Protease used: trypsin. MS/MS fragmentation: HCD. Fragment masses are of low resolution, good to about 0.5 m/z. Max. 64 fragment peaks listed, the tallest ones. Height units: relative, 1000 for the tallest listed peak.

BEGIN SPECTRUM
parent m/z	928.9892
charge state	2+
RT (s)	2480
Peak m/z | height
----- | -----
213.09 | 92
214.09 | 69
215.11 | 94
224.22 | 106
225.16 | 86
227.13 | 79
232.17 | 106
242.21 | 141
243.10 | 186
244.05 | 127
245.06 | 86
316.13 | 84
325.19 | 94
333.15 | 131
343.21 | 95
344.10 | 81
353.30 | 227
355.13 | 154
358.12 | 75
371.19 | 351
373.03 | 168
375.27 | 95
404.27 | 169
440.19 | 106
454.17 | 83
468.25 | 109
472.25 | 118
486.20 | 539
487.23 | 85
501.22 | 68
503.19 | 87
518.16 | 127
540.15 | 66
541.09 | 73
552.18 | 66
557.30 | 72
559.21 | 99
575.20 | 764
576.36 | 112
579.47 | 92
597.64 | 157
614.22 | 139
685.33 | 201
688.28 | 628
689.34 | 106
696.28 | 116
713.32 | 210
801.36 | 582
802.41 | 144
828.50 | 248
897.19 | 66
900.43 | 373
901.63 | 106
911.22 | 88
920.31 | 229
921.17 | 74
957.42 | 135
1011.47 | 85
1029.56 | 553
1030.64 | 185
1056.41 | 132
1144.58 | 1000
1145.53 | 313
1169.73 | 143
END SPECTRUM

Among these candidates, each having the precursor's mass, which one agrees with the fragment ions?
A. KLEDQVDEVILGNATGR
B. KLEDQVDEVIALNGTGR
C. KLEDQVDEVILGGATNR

A, peptide KLEDQVDEVILGNATGR. Counting the matched b and y ions gives 19 for A, 16 for B and 16 for C.

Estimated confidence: 0.99
Fragment matches:
- 215.11: y2-NH3+
- 224.22: b2-H2O+
- 232.17: y2+
- 242.21: b2+
- 316.13: y3-NH3+
- 333.15: y3+
- 343.21: a3+
- 371.19: b3+
- 404.27: y4+
- 468.25: b4-H2O+
- 486.20: b4+
- 487.23: b4+ M+1
- 501.22: y5-NH3+
- 518.16: y5+
- 557.30: y6-H2O+
- 575.20: y6+
- 576.36: y6+ M+1
- 614.22: b5+
- 685.33: a6+
- 688.28: y7+
- 689.34: y7+ M+1
- 696.28: b6-NH3+
- 713.32: b6+
- 801.36: y8+
- 802.41: y8+ M+1
- 828.50: b7+
- 900.43: y9+
- 901.63: y9+ M+1
- 957.42: b8+
- 1029.56: y10+
- 1030.64: y10+ M+1
- 1056.41: b9+
- 1144.58: y11+
- 1145.53: y11+ M+1